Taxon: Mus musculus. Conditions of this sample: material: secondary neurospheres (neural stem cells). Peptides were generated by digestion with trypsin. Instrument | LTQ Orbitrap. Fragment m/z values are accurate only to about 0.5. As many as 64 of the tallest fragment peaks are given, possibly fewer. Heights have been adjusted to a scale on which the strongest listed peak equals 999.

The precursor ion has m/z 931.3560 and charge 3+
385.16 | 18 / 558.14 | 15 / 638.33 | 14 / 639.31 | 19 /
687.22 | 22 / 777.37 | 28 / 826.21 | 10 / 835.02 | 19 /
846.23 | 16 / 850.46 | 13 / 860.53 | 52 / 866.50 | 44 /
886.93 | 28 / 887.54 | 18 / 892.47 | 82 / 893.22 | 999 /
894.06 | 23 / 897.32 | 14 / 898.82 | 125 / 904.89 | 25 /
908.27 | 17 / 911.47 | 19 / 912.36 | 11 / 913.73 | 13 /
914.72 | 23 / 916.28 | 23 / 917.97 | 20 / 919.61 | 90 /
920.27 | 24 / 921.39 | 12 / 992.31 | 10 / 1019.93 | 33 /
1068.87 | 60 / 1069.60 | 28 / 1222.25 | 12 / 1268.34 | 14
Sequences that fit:
#1 QKFHDS[Phospho]EGDDT[Phospho]EETEDYRQFR (prob. 50%)
#2 QKFHDS[Phospho]EGDDTEETEDY[Phospho]RQFR (prob. 20%)
#3 QKFHDS[Phospho]EGDDTEET[Phospho]EDYRQFR (prob. 20%)
Protein: Bcl-2-associated transcription factor 1 (Bclaf1, Q8K019)
Measured neutral mass: 2791.046 Da
Fragment annotation for the first candidate:
| m/z | ion |
|---|---|
| 687.22 | y10(2+) |
| 777.37 | y11(2+) |
| 866.50 | y6-H2O |
| 892.47 | y13(2+) |
| 898.82 | precursor-H3PO4(3+) |
| 1019.93 | y16-H3PO4(2+) |
| 1068.87 | y16(2+) |